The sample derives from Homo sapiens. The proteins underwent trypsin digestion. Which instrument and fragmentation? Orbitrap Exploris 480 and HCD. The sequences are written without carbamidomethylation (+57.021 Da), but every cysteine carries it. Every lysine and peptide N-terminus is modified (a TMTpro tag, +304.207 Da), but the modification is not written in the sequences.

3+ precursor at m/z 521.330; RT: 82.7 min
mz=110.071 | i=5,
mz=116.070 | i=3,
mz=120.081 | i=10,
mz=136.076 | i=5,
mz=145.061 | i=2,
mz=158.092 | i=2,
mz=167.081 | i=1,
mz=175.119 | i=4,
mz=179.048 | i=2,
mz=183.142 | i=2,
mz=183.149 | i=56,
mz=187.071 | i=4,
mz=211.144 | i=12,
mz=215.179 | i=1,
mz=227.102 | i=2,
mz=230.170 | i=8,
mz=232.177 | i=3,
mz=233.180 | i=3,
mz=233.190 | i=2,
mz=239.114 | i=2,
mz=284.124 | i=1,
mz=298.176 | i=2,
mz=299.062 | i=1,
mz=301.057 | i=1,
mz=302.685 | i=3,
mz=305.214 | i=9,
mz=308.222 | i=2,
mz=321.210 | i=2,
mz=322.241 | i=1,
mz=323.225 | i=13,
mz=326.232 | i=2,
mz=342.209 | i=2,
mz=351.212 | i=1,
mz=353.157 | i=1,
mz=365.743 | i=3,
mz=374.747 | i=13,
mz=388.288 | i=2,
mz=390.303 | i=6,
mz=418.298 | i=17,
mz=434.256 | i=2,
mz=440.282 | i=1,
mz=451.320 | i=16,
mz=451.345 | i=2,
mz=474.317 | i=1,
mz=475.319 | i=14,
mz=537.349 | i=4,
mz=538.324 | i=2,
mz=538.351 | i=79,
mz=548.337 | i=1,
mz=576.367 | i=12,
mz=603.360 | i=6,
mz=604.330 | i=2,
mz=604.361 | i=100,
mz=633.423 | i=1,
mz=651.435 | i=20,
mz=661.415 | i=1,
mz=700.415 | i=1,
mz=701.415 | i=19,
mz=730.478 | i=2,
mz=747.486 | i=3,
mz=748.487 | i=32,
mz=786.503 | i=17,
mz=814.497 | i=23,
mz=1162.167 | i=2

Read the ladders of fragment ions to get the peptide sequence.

A precursor at m/z 521.330 with charge 3+ means a neutral mass of 1560.968 Da.

y series from the C-terminal end, starting value H2O + H+ (19.018):
y1 451.320: +432.302 = K(+304.21)
y2 538.351: +87.031 = S
y3 651.435: +113.084 = L/I
y4 748.487: +97.052 = P
Whole peptide (MH+) minus the last y ion: 813.49 = an unresolved gap

b series, reading in from the N-terminus, initial value a proton (1.007):
b1 418.298: +417.291 = L/I with the terminal +304.21
b2 475.319: +57.021 = G
b3 604.361: +129.042 = E
b4 701.415: +97.054 = P
b5 814.497: +113.082 = L/I

The peptide matched here is LGEPIPISK; its mass is calculated as 1560.974 Da. The steps do not tell L from I, so the letters chosen there are not shown by the ladders.

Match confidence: 0.99
What each peak is:
y1	451.32
y2	538.35
y3	651.44
y4	748.49
y4²⁺	374.75
b1	418.30
b2	475.32
b3	604.36
b4	701.42
b5	814.50
y3-H2O	633.42
y4-H2O	730.48
y4-H2O²⁺	365.74
a1	390.30
a3	576.37
a5	786.50
int(PI-CO)	183.15
int(GE)	187.07
int(PI)	211.14
int(EP)	227.10
int(GEP)	284.12
int(PIS)	298.18
tag ion	305.21